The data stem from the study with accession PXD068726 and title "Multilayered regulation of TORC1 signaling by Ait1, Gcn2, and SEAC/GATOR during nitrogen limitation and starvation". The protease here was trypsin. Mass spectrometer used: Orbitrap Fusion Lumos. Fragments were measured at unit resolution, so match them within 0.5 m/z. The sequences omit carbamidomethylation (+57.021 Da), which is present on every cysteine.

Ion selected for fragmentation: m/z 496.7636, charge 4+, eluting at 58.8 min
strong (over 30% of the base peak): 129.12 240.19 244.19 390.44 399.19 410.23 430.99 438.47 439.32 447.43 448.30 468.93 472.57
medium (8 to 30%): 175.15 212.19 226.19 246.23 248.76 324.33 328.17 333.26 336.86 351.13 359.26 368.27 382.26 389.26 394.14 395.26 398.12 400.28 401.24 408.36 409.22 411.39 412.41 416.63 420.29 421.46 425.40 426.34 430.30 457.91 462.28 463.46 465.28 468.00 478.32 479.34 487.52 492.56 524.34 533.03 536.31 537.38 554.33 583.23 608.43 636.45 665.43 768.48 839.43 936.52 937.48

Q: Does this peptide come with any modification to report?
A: Yes. Mods: phosphorylation on T4.

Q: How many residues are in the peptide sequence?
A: Number of residues: 18.

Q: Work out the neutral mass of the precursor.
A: 1983.025 Da; that is (m/z − 1.00728) times 4.

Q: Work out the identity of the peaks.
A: y_1 +R at 175.15, y_3 +AI at 359.26, y_4++ +H at 248.76, y_5 +S at 583.23, y_7 +NA at 768.48, y_8 +A at 839.43, y_9 +P at 936.52, y_9++ at 468.93, y_10++ +K at 533.03, y_4-H2O at 478.32, b_4-H3PO4 at 410.23, a_1 at 129.12, y_6-H2O or b_6-H3PO4 at 636.45, precursor-H3PO4++++ at 472.57, precursor-H2O++++ at 492.56, y_9 isotope at 937.48

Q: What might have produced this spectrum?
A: RLGT[Phospho]PESVKPANASHAIR, 90%; alternatively RLGTPES[Phospho]VKPANASHAIR, 5%
The fragments leave the site open.

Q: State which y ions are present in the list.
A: y1, y3, y4, y5, y7, y8, y9 and y10.

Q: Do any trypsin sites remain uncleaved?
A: n = 1; after R1.

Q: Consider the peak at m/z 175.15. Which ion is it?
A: The peak at m/z 175.15 comes from y_1, that is, the last residue (R), charge 1+.